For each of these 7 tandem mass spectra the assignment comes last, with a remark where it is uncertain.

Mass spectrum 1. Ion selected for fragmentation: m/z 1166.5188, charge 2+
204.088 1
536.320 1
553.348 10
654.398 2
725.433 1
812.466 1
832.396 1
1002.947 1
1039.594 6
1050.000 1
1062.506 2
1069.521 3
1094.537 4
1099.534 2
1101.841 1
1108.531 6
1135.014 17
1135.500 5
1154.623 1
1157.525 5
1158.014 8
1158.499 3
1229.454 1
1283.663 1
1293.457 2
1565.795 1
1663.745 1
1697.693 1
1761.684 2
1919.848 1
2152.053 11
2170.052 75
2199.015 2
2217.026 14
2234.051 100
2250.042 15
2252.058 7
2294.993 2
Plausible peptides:
  YGTM(ox)AEGRS(ph)EDNLSATPPALR [highly likely]
Modified residues: oxidation on M4 and phosphorylation on S9 | Calculated mass: 2331.0202 Da | Precursor mass error: +1.2 ppm | Protein match: GTPase IMAP family member 5 (GIMAP5, Q96F15) | Precursor neutral mass: 2331.023 Da
Ion assignments:
204.088 1 n/a
536.320 1 y5-NH3
553.348 10 y5
654.398 2 y6
725.433 1 y7
812.466 1 y8
832.396 1 y15++
1002.947 1 n/a
1039.594 6 y10
1050.000 1 n/a
1062.506 2 n/a
1069.521 3 n/a
1094.537 4 n/a
1099.534 2 n/a
1101.841 1 n/a
1108.531 6 n/a
1135.014 17 n/a
1135.500 5 n/a
1154.623 1 y11
1157.525 5 precursor-H2O++
1158.014 8 precursor-NH3++
1158.499 3 n/a
1229.454 1 b11-CH4SO
1283.663 1 y12
1293.457 2 b11
1565.795 1 n/a
1663.745 1 n/a
1697.693 1 n/a
1761.684 2 b16-H2O
1919.848 1 n/a
2152.053 11 n/a
2170.052 75 n/a
2199.015 2 n/a
2217.026 14 n/a
2234.051 100 n/a
2250.042 15 n/a
2252.058 7 n/a
2294.993 2 n/a

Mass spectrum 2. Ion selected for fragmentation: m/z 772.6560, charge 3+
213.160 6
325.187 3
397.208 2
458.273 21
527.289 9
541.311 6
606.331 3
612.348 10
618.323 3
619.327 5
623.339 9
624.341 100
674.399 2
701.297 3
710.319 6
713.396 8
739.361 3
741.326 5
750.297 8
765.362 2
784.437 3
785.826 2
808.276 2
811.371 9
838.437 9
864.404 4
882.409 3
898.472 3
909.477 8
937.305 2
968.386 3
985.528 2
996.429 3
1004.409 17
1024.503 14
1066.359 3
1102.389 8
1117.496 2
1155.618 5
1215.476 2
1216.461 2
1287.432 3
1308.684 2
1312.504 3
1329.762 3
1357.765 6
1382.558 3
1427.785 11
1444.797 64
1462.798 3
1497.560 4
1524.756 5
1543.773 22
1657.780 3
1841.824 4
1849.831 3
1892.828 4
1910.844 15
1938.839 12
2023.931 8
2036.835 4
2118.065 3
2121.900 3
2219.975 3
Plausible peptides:
  EAGLS(ph)QSHDDLSNATAT(ph)PSVR [more likely than not]
  EAGLSQS(ph)HDDLSNATAT(ph)PSVR [less likely]
Protein match: Phospholipid transfer protein C2CD2L (C2CD2L, O14523) | Precursor neutral mass: 2314.946 Da
Ion assignments (first sequence):
213.160 6 n/a
325.187 3 n/a
397.208 2 n/a
458.273 21 y4
527.289 9 n/a
541.311 6 y5-H3PO4
606.331 3 n/a
612.348 10 y6-H3PO4
618.323 3 n/a
619.327 5 n/a
623.339 9 n/a
624.341 100 n/a
674.399 2 n/a
701.297 3 n/a
710.319 6 y6
713.396 8 y7-H3PO4
739.361 3 n/a
741.326 5 n/a
750.297 8 n/a
765.362 2 n/a
784.437 3 y8-H3PO4
785.826 2 n/a
808.276 2 n/a
811.371 9 y7
838.437 9 n/a
864.404 4 y8-H2O
882.409 3 y8
898.472 3 y9-H3PO4
909.477 8 n/a
937.305 2 n/a
968.386 3 n/a
985.528 2 n/a
996.429 3 n/a
1004.409 17 n/a
1024.503 14 n/a
1066.359 3 n/a
1102.389 8 b10-H2O
1117.496 2 n/a
1155.618 5 n/a
1215.476 2 b11-H2O
1216.461 2 b11-NH3
1287.432 3 n/a
1308.684 2 n/a
1312.504 3 n/a
1329.762 3 n/a
1357.765 6 n/a
1382.558 3 n/a
1427.785 11 n/a
1444.797 64 n/a
1462.798 3 n/a
1497.560 4 n/a
1524.756 5 n/a
1543.773 22 n/a
1657.780 3 n/a
1841.824 4 n/a
1849.831 3 n/a
1892.828 4 n/a
1910.844 15 n/a
1938.839 12 n/a
2023.931 8 n/a
2036.835 4 n/a
2118.065 3 n/a
2121.900 3 n/a
2219.975 3 n/a

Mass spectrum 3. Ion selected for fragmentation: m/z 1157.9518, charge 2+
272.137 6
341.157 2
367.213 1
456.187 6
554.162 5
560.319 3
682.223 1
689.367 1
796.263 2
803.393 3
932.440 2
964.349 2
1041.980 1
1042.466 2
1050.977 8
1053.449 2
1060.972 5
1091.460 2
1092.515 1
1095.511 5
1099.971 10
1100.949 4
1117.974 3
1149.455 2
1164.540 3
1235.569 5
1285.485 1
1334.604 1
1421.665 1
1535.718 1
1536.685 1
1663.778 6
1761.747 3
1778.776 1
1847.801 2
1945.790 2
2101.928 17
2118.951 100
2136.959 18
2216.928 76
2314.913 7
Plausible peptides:
  RDS(ph)DGANSVAS(ph)YENEGASGIR [highly likely]
  RDS(ph)DGANS(ph)VASYENEGASGIR [less likely]
Modified residues: phosphorylation on S3 and phosphorylation on S11 | Calculated mass: 2313.8900 Da | Precursor mass error: -0.4 ppm | Protein match: Linker for activation of T-cells family member 1 (LAT, O43561) | Precursor neutral mass: 2313.889 Da
Ion assignments (first sequence):
272.137 6 b2
341.157 2 b3-H3PO4
367.213 1 n/a
456.187 6 b4-H3PO4
554.162 5 b4
560.319 3 y6
682.223 1 b6
689.367 1 y7
796.263 2 b7
803.393 3 y8
932.440 2 y9
964.349 2 b9-H2O
1041.980 1 n/a
1042.466 2 n/a
1050.977 8 n/a
1053.449 2 n/a
1060.972 5 n/a
1091.460 2 n/a
1092.515 1 n/a
1095.511 5 y10
1099.971 10 n/a
1100.949 4 n/a
1117.974 3 n/a
1149.455 2 precursor-NH3++
1164.540 3 y11-H3PO4
1235.569 5 y12-H3PO4
1285.485 1 b12-H3PO4
1334.604 1 n/a
1421.665 1 y14-H3PO4
1535.718 1 y15-H3PO4
1536.685 1 n/a
1663.778 6 y17-H3PO4
1761.747 3 y17
1778.776 1 y18-H3PO4
1847.801 2 n/a
1945.790 2 y19-H3PO4
2101.928 17 n/a
2118.951 100 n/a
2136.959 18 n/a
2216.928 76 n/a
2314.913 7 precursor

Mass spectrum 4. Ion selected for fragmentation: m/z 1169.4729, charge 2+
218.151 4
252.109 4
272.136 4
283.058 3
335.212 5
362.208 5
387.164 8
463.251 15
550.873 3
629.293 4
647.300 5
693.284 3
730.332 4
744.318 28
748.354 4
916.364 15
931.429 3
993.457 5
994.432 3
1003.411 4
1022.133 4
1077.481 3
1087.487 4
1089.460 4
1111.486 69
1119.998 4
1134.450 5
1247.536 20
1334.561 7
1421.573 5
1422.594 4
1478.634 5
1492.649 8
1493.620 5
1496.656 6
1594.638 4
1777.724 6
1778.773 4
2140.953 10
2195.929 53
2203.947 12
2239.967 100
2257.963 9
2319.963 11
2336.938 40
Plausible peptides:
  RDDIEDGDSMISSATS(ph)DTGSAK [highly likely]
  RDDIEDGDSMISSAT(ph)SDTGSAK [less likely]
Modified residues: phosphorylation on S16 | Calculated mass: 2336.9315 Da | Precursor mass error: -0.1 ppm | Protein match: Protein polybromo-1 (PBRM1, Q86U86) | Precursor neutral mass: 2336.931 Da
Ion assignments (first sequence):
218.151 4 y2
252.109 4 n/a
272.136 4 b2
283.058 3 n/a
335.212 5 n/a
362.208 5 y4
387.164 8 b3
463.251 15 y5
550.873 3 n/a
629.293 4 b5
647.300 5 y7-H3PO4
693.284 3 n/a
730.332 4 n/a
744.318 28 b6
748.354 4 y8-H3PO4
916.364 15 b8
931.429 3 n/a
993.457 5 y11-H3PO4
994.432 3 n/a
1003.411 4 b9
1022.133 4 n/a
1077.481 3 n/a
1087.487 4 n/a
1089.460 4 n/a
1111.486 69 n/a
1119.998 4 n/a
1134.450 5 b10
1247.536 20 b11
1334.561 7 b12
1421.573 5 b13
1422.594 4 y14
1478.634 5 n/a
1492.649 8 b14
1493.620 5 n/a
1496.656 6 y16-H3PO4
1594.638 4 y16
1777.724 6 b17-H3PO4
1778.773 4 n/a
2140.953 10 n/a
2195.929 53 n/a
2203.947 12 n/a
2239.967 100 n/a
2257.963 9 n/a
2319.963 11 n/a
2336.938 40 n/a

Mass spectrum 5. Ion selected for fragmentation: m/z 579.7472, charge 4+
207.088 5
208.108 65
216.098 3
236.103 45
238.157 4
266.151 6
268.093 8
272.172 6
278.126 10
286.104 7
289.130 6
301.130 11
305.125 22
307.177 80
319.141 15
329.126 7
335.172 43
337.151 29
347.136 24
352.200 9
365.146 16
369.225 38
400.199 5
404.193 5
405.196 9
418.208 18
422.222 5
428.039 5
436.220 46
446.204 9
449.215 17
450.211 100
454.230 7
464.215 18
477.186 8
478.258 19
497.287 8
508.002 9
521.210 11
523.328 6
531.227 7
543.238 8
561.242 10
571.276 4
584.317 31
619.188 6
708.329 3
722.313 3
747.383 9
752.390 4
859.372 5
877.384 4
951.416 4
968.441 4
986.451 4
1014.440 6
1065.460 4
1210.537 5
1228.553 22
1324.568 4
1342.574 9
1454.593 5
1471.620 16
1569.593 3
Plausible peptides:
  S(ph)HAENPTASHVDNEYSQPPR [almost certain]
Modified residues: phosphorylation on S1 | Calculated mass: 2314.9604 Da | Precursor mass error: -0.3 ppm | Protein match: T-cell surface glycoprotein CD5 (CD5, P06127) | Precursor neutral mass: 2314.960 Da
Ion assignments:
207.088 5 b2-H3PO4
208.108 65 n/a
216.098 3 n/a
236.103 45 n/a
238.157 4 n/a
266.151 6 n/a
268.093 8 n/a
272.172 6 y2
278.126 10 b3-H3PO4
286.104 7 n/a
289.130 6 n/a
301.130 11 n/a
305.125 22 n/a
307.177 80 n/a
319.141 15 n/a
329.126 7 n/a
335.172 43 n/a
337.151 29 n/a
347.136 24 n/a
352.200 9 y3-NH3
365.146 16 n/a
369.225 38 y3
400.199 5 n/a
404.193 5 n/a
405.196 9 n/a
418.208 18 n/a
422.222 5 n/a
428.039 5 n/a
436.220 46 n/a
446.204 9 n/a
449.215 17 n/a
450.211 100 n/a
454.230 7 n/a
464.215 18 n/a
477.186 8 n/a
478.258 19 n/a
497.287 8 y4
508.002 9 n/a
521.210 11 b5-H3PO4
523.328 6 n/a
531.227 7 n/a
543.238 8 n/a
561.242 10 n/a
571.276 4 n/a
584.317 31 y5
619.188 6 b5
708.329 3 n/a
722.313 3 n/a
747.383 9 y6
752.390 4 n/a
859.372 5 n/a
877.384 4 b9-H3PO4
951.416 4 n/a
968.441 4 n/a
986.451 4 n/a
1014.440 6 b10-H3PO4
1065.460 4 n/a
1210.537 5 n/a
1228.553 22 n/a
1324.568 4 n/a
1342.574 9 b13-H3PO4
1454.593 5 n/a
1471.620 16 b14-H3PO4
1569.593 3 b14

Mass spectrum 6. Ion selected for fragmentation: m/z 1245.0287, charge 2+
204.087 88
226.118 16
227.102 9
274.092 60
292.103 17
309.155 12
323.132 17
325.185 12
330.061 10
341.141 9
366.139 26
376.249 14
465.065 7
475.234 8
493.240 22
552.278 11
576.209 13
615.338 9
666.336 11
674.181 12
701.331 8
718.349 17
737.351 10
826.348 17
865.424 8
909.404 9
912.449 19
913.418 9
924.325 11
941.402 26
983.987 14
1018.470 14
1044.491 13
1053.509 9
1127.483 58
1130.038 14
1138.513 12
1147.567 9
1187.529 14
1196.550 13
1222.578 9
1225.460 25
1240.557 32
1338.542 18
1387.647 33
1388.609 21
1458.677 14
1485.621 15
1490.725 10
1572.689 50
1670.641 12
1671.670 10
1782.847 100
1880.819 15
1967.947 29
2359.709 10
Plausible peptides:
  GISS(ph)PSPINAFLSVDHLGGGGES(ph)M [more likely than not]
  GIS(ph)SPSPINAFLSVDHLGGGGES(ph)M [less likely]
  GISSPS(ph)PINAFLSVDHLGGGGES(ph)M [less likely]
Protein match: Trinucleotide repeat-containing gene 6A protein (TNRC6A, Q8NDV7) | Precursor neutral mass: 2488.043 Da
Ion assignments (first sequence):
204.087 88 n/a
226.118 16 n/a
227.102 9 n/a
274.092 60 n/a
292.103 17 n/a
309.155 12 n/a
323.132 17 n/a
325.185 12 PIN internal
330.061 10 n/a
341.141 9 n/a
366.139 26 n/a
376.249 14 n/a
465.065 7 n/a
475.234 8 n/a
493.240 22 n/a
552.278 11 n/a
576.209 13 y7-H3PO4
615.338 9 n/a
666.336 11 n/a
674.181 12 y7
701.331 8 n/a
718.349 17 n/a
737.351 10 n/a
826.348 17 y9-H3PO4
865.424 8 n/a
909.404 9 n/a
912.449 19 n/a
913.418 9 n/a
924.325 11 y9
941.402 26 n/a
983.987 14 y20-H3PO4++
1018.470 14 n/a
1044.491 13 n/a
1053.509 9 n/a
1127.483 58 y12-H3PO4
1130.038 14 n/a
1138.513 12 n/a
1147.567 9 n/a
1187.529 14 n/a
1196.550 13 n/a
1222.578 9 n/a
1225.460 25 y12
1240.557 32 y13-H3PO4
1338.542 18 y13
1387.647 33 y14-H3PO4
1388.609 21 n/a
1458.677 14 y15-H3PO4
1485.621 15 y14
1490.725 10 n/a
1572.689 50 y16-H3PO4
1670.641 12 n/a
1671.670 10 n/a
1782.847 100 y18-H3PO4
1880.819 15 y18
1967.947 29 n/a
2359.709 10 n/a

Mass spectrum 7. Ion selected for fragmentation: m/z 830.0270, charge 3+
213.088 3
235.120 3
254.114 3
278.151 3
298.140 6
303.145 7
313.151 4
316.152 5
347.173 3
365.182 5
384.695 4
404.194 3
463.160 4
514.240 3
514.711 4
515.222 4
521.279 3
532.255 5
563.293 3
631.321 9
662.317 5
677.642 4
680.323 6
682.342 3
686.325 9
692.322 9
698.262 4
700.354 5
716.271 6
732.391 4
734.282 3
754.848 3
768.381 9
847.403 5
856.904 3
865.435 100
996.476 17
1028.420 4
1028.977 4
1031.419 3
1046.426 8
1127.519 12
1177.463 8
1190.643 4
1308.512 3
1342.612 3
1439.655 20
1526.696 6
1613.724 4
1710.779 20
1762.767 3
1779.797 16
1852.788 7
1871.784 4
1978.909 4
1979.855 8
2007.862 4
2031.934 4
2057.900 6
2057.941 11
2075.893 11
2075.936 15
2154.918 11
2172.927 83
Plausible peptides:
  LSDPPTS(ph)PSSPSQMMPHVQTHF [highly likely]
  LSDPPT(ph)SPSSPSQMMPHVQTHF [less likely]
Modified residues: phosphorylation on S7 | Calculated mass: 2487.0600 Da | Precursor mass error: -0.3 ppm | Protein match: Myotubularin (MTM1, Q13496) | Precursor neutral mass: 2487.059 Da
Ion assignments (first sequence):
213.088 3 DP internal
235.120 3 PH internal
254.114 3 n/a
278.151 3 n/a
298.140 6 b3-H2O
303.145 7 y2
313.151 4 PSQ internal
316.152 5 b3
347.173 3 n/a
365.182 5 n/a
384.695 4 y6++
404.194 3 y3
463.160 4 PPTS(ph) internal
514.240 3 y4-H2O
514.711 4 n/a
515.222 4 y4-NH3
521.279 3 n/a
532.255 5 y4
563.293 3 PHVQT internal
631.321 9 y5
662.317 5 n/a
677.642 4 n/a
680.323 6 b7-H3PO4
682.342 3 n/a
686.325 9 n/a
692.322 9 n/a
698.262 4 n/a
700.354 5 PHVQTH internal
716.271 6 n/a
732.391 4 n/a
734.282 3 n/a
754.848 3 y13-H2O++
768.381 9 y6
847.403 5 n/a
856.904 3 n/a
865.435 100 y7
996.476 17 y8
1028.420 4 n/a
1028.977 4 n/a
1031.419 3 b10-H2O
1046.426 8 n/a
1127.519 12 y9
1177.463 8 n/a
1190.643 4 n/a
1308.512 3 n/a
1342.612 3 y11
1439.655 20 y12
1526.696 6 y13
1613.724 4 y14
1710.779 20 y15
1762.767 3 n/a
1779.797 16 y16-H3PO4
1852.788 7 n/a
1871.784 4 n/a
1978.909 4 n/a
1979.855 8 n/a
2007.862 4 n/a
2031.934 4 n/a
2057.900 6 n/a
2057.941 11 n/a
2075.893 11 y18
2075.936 15 n/a
2154.918 11 y19-H2O
2172.927 83 y19

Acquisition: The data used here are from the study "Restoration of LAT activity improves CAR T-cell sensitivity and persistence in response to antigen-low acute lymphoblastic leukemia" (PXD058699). The analysed material came from Homo sapiens. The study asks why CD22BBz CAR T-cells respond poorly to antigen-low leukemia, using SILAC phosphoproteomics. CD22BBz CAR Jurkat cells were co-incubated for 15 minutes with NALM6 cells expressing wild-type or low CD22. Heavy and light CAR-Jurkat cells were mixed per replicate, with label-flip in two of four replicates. Proteolysis: trypsin. The mass spectrometer used for acquisition was Q Exactive HF-X. Multiply charged fragments may be listed at their singly charged m/z, since the data were charge-deconvoluted.